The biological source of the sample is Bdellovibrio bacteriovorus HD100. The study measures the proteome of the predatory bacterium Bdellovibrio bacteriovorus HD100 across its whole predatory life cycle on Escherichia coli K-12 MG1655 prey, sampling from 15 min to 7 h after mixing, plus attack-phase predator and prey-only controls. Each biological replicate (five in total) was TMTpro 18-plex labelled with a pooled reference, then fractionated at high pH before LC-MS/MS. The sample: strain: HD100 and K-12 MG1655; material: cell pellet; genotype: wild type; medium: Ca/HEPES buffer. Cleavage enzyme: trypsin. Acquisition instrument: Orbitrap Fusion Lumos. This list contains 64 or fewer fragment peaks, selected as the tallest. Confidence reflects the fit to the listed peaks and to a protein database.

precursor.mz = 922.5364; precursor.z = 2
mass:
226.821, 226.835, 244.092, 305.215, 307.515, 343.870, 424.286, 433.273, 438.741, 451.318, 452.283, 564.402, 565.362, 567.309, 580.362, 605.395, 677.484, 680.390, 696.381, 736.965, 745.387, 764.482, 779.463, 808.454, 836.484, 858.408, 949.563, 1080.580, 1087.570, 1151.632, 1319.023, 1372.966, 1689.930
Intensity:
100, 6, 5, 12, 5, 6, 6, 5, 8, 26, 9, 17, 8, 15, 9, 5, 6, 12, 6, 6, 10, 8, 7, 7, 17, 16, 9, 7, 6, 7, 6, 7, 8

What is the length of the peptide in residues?
Residue count: 11.

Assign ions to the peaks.
y1 (451.318), whole tag (305.215), y2 (580.362), b1 (452.283), y4 (764.482), b2 (565.362), b8 (1151.632), b7 (1080.580), a1 (424.286)

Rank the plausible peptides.
[TMTpro]-FISAELDALEK[TMTpro]
Chance of being right: 99%
Alternative assignments: -

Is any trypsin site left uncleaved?
There are none.